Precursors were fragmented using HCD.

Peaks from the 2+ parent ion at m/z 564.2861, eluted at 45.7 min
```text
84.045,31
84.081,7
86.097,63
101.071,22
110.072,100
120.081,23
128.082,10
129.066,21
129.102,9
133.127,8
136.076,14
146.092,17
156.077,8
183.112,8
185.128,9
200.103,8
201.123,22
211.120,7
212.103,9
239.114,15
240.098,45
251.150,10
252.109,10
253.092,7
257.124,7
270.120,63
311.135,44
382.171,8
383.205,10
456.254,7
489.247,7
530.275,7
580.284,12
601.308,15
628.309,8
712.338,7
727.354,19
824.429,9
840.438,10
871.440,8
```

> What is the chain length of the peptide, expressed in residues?
Number of residues: 10.

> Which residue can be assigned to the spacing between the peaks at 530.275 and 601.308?
Subtraction gives 71.033, which matches the residue mass of alanine (A) (71.037).

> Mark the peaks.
{"84.045": "immonium Q-NH3", "86.097": "immonium L/I", "101.071": "a(1)", "110.072": "immonium H", "120.081": "immonium F", "200.103": "int. QA", "239.114": "b(2)-H2O", "240.098": "b(2)-NH3", "251.150": "int. IH", "252.109": "y(2)-H2O", "253.092": "y(2)-NH3", "257.124": "b(2)", "270.120": "y(2)", "311.135": "b(3)-NH3", "382.171": "b(4)-NH3", "383.205": "y(3)", "489.247": "b(9)-H2O(2+)", "530.275": "y(4)", "580.284": "b(6)-H2O", "601.308": "y(5)", "712.338": "y(6)-NH3", "727.354": "b(7)-H2O", "840.438": "b(8)-H2O", "871.440": "y(8)"}

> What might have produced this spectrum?
QQAAQAFIHN
Match confidence: almost certain

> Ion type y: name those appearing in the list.
y2, y3, y4, y5 and y8.

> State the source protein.
U3 small nucleolar RNA-associated protein NOL7 (NOL7, Q9UMY1), residues 187 to 196.